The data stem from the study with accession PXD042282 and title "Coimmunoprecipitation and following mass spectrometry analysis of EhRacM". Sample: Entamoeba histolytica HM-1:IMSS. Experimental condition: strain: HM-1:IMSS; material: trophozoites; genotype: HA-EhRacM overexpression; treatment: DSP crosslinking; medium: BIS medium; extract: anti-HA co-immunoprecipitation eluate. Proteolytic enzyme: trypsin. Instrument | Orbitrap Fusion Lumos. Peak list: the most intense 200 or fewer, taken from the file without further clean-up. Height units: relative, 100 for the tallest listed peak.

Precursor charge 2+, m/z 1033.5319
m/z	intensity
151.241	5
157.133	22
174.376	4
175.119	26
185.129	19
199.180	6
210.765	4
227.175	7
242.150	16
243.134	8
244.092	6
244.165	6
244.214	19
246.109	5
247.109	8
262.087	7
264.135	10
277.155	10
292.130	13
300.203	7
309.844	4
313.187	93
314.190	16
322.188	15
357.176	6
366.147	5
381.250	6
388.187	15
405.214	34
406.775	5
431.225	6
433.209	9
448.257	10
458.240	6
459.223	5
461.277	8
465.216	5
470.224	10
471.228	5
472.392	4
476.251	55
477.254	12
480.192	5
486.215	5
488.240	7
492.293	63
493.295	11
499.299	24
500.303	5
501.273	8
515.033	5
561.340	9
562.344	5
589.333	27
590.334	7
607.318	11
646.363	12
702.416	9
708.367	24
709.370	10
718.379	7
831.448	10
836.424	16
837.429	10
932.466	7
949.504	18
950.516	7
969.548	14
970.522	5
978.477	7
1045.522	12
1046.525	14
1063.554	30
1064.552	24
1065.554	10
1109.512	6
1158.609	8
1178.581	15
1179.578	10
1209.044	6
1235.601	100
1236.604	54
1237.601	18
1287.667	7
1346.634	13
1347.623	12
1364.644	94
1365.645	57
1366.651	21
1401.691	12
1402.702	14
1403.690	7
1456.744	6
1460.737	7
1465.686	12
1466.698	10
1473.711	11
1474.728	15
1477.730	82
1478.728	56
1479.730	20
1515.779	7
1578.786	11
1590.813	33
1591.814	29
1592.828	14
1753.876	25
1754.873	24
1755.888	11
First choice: AIQYLLEGDNLQTDGLFR - 99%
Mods: none
Mass error: +0.6 ppm
Matched intensity: 76%
Bonds covered: 15 of 17
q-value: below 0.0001
Protein match: RhoGAP domain containing protein (EHI_159300, C4LX23)
Protein's organism: Entamoeba histolytica
Neutral mass: 2065.049 Da
Residues whose order the peaks leave open: A1-I2, G15-L16
Labelled peaks:
175.119	y1+ +R
322.188	y2+ +F
492.293	y4+ +GL
607.318	y5+ +D
708.367	y6+ +T
836.424	y7+ +Q
949.504	y8+ +L
1063.554	y9+ +N
1178.581	y10+ +D
1235.601	y11+ +G
1364.644	y12+ +E
1477.730	y13+ +L
1590.813	y14+ +L
1753.876	y15+ +Y
185.129	b2+ +AI
313.187	b3+ +Q
476.251	b4+ +Y
589.333	b5+ +L
702.416	b6+ +L
1046.525	y9-NH3+
1346.634	y12-H2O+
458.240	b4-H2O+
459.223	b4-NH3+
157.133	a2+
448.257	a4+
561.340	a5+
199.180	int(LL-CO)
227.175	int(LL)
242.150	int(IQ)
243.134	int(LE)
264.135	int(QY-CO)
277.155	int(YL)
292.130	int(QY)
405.214	int(IQY)
433.209	int(DGLF)
314.190	b3+ iso1
477.254	b4+ iso1
493.295	y4+ iso1
562.344	a5+ iso1
590.334	b5+ iso1
709.370	y6+ iso1
837.429	y7+ iso1
950.516	y8+ iso1
1064.552	y9+ iso1
1065.554	y9+ iso2
1179.578	y10+ iso1
1236.604	y11+ iso1
1237.601	y11+ iso2
1365.645	y12+ iso1
1366.651	y12+ iso2
1478.728	y13+ iso1
1479.730	y13+ iso2
1591.814	y14+ iso1
1592.828	y14+ iso2
1754.873	y15+ iso1
1755.888	y15+ iso2
Probably mixed in: SGTLEINELMM(ox)GQFPGGIR (2+), giving b3+ 246.109, y5+ 499.299, y6+ 646.363, y8+ 831.448, y9+ 978.477, y13+ 1465.686, y14+ 1578.786